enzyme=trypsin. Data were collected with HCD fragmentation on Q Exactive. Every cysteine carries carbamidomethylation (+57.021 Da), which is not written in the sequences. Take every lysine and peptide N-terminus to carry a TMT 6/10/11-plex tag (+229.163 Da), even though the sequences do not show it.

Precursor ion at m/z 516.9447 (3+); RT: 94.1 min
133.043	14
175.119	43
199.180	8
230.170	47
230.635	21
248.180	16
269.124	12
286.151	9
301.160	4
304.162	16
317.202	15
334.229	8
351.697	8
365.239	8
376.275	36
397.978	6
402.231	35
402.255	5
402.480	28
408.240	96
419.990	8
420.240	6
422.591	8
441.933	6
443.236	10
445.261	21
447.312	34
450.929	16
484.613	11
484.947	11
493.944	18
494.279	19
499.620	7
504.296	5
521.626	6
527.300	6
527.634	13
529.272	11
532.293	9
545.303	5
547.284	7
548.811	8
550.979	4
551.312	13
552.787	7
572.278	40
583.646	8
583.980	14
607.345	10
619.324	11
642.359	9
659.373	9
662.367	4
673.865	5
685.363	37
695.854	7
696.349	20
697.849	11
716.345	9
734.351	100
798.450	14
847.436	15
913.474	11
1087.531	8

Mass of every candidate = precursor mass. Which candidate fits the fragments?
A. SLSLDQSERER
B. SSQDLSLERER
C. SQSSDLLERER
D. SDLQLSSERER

Choice C (SQSSDLLERER). Count the b and y ions that match: 4 for A, 7 for B, 12 for C and 5 for D.

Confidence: very high, 99%
What each peak is: y1 = 175.119, whole tag = 230.170, y3^2 = 230.635, y2-18 = 286.151, y2 = 304.162, b1 = 317.202, y5^2 = 351.697, y6^2 = 408.240, y3-17 = 443.236, b2 = 445.261, a3 = 504.296, b3 = 532.293, y9^2 = 552.787, y4-17 = 572.278, b4 = 619.324, y5-17 = 685.363, b5-18 = 716.345, b5 = 734.351, y6-17 = 798.450, b6 = 847.436, y7-17 = 913.474, y9-17 = 1087.531